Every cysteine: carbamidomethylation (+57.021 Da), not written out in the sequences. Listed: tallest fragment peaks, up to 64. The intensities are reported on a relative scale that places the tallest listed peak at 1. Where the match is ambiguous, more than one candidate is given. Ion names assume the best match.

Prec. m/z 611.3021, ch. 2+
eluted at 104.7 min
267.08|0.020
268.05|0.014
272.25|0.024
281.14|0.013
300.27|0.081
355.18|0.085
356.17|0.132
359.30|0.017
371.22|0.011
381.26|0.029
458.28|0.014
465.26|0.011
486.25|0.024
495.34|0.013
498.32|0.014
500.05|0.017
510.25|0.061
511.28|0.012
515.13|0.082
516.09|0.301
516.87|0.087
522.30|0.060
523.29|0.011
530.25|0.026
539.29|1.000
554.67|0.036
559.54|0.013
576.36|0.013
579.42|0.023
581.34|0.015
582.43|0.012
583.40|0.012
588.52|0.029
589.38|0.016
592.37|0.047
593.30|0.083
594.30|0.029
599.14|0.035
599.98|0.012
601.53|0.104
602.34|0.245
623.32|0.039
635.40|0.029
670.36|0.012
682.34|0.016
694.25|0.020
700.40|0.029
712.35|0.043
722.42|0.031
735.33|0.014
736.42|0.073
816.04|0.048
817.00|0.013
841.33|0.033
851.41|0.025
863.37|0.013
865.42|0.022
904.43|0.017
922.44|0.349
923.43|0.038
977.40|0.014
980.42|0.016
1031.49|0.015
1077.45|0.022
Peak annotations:
- y3, 381.26
- y4, 510.25
- y5, 623.32
- y6, 722.42
- y7, 851.41
- y9, 1077.45
- y9++, 539.29
- b6, 599.14
- b7, 712.35
- b8, 841.33
- b7-H2O, 694.25
- precursor-H2O++, 602.34
- y4 isotope, 511.28
- b6 isotope, 599.98
Potential peptides: {"GSPEEVLESFK": "99%"}
Modifications: none | Chemical formula: C54H84N12O20 | Calculated monoisotopic mass: 1220.5925 Da | Precursor error: -2.3 ppm | Bonds covered: 6 of 10 | Residues the ladder does not order: G1-S2, P3-E4, S9-K11

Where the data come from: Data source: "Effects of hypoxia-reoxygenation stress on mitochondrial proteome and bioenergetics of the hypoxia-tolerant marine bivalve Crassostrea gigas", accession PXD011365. The origin of the sample is Magallana gigas. Sample details: material: gill mitochondria; extract: phosphoprotein-enriched mitochondrial proteins. Protein cleavage by trypsin. The fragments were produced by CID. Fragments were measured at unit resolution, so match them within 0.5 m/z.